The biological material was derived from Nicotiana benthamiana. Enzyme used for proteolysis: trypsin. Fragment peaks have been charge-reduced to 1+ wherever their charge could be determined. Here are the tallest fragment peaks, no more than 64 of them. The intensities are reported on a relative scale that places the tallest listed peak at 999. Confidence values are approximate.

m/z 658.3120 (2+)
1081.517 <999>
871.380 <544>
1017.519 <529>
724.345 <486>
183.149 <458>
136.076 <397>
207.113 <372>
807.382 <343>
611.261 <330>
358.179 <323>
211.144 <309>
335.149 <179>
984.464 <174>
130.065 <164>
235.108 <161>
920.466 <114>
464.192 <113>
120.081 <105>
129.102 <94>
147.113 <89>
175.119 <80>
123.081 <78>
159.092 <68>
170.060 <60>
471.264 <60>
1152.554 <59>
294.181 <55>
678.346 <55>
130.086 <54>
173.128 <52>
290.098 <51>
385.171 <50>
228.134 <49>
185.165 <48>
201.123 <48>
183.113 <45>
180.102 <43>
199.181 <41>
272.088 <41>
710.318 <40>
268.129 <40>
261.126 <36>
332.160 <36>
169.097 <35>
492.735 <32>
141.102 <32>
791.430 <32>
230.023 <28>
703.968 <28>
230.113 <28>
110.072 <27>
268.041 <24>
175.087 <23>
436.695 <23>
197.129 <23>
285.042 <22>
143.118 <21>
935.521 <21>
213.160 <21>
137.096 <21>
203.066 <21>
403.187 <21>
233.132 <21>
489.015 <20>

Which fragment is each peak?
y1 at 175.12, y2 at 335.15, y3 at 464.19, y4 at 611.26, y5 at 724.35, y6 at 871.38, y7 at 984.46, y7++ at 492.74, y8 at 1081.52, y9 at 1152.55, b2 at 235.11, b3 at 332.16, y6-CH4SO at 807.38, y7-CH4SO at 920.47, y8-CH4SO at 1017.52, a2 at 207.11, int AP-CO at 141.10, int AP at 169.10, int PL-CO at 183.15, int PL at 211.14, int LM[Oxidation]-CO at 233.13, int LM[Oxidation] at 261.13, int PLM[Oxidation] at 358.18, int PLM[Oxidation]L at 471.26, imm(F) at 120.08, imm(Y) at 136.08

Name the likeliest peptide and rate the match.
YAPLM[Oxidation]LFEC[Carbamidomethyl]R - 99%